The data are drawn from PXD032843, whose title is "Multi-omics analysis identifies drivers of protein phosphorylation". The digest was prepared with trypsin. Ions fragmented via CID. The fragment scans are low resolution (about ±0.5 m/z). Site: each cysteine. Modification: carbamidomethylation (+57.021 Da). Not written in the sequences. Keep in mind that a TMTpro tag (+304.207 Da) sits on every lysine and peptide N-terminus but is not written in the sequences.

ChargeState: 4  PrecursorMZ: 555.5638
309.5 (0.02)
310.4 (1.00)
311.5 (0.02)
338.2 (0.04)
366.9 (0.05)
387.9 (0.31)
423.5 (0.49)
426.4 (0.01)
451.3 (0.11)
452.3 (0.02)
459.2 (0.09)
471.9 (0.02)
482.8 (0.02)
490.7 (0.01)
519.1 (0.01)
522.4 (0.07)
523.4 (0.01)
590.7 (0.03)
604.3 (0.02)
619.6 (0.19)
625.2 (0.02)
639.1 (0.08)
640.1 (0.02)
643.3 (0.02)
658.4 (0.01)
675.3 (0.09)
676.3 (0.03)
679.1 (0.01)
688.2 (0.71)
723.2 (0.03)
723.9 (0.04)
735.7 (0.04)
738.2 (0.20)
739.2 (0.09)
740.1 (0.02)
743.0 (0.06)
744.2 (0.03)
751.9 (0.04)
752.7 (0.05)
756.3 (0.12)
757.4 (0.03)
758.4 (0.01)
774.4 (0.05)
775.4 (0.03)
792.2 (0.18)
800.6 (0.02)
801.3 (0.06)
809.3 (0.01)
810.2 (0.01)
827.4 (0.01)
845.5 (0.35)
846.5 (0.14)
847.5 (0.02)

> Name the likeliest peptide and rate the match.
EAVAVAPPPS[Phospho]PSLPAK
Match probability: 0.90
Other candidates: EAVAVAPPPSPS[Phospho]LPAK (confidence 0.10)

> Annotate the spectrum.
310.4: y3^2, 688.2: y10^2, 423.5: b6^2, 845.5: b6, 387.9: b5^2, 846.5: b6 iso1, 756.3: b5-18, 451.3: y1, 675.3: b4, 639.1: y10-98^2 or y9^2, 522.4: y2, 774.4: b5, 751.9: b13-98^2, 757.4: b5-18 iso1, 676.3: b4 iso1, 775.4: b5 iso1, 452.3: y1 iso1, 604.3: b3, 523.4: y2 iso1